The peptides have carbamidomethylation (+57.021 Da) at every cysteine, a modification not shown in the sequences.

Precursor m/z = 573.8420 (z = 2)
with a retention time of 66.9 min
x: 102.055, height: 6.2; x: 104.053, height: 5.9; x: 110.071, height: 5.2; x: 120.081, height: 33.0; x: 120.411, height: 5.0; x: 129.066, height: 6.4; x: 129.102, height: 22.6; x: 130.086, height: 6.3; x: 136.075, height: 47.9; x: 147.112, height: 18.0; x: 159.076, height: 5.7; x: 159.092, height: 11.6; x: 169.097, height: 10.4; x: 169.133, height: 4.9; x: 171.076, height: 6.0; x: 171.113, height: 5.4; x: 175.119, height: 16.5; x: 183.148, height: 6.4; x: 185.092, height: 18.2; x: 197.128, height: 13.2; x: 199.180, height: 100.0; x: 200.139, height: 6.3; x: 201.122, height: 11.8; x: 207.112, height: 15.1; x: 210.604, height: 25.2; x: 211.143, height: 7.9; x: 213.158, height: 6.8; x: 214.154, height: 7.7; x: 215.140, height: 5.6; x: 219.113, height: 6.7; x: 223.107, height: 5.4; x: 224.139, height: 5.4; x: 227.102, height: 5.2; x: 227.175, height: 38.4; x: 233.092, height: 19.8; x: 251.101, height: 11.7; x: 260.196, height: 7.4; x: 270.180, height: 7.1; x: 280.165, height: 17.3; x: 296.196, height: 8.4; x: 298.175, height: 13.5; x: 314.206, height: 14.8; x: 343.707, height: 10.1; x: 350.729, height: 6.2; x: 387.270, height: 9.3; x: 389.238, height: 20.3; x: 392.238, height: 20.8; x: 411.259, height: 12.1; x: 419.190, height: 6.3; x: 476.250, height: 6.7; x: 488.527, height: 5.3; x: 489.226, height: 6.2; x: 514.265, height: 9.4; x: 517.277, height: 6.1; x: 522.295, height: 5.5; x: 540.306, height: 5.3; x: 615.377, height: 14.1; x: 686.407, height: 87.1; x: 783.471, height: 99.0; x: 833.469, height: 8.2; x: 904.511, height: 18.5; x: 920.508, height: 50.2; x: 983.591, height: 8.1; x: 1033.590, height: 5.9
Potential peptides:
  LLSFPSIIEK [98%]
Modifications: none | Elemental formula: C55H91N11O15 | Theoretical neutral mass: 1145.6696 Da | Mass error: -0.1 ppm | Explained intensity: 47% | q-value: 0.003 | Order not shown by the fragments: P5-I7, I8-E9
Identified fragments: 102.055 is E immonium, 120.081 is F immonium, 129.102 is y1-H2O, 130.086 is y1-NH3, 147.112 is y1, 199.180 is a2, 227.175 is b2, 280.165 is int(PSI-H2O), 296.196 is b3-H2O, 298.175 is int(PSI), 314.206 is b3, 343.707 is y6(2+), 389.238 is y3, 411.259 is int(PSII), 419.190 is int(SFPS), 686.407 is y6, 833.469 is y7, 920.508 is y8, 1033.590 is y9

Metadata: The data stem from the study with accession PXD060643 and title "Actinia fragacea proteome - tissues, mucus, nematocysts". The sample was taken from Actinia fragacea. Recorded for this sample: material: nematocysts; extract: SDT buffer protein extract, trypsin digest. The proteins had been digested by trypsin. Instrument of acquisition: Q Exactive HF.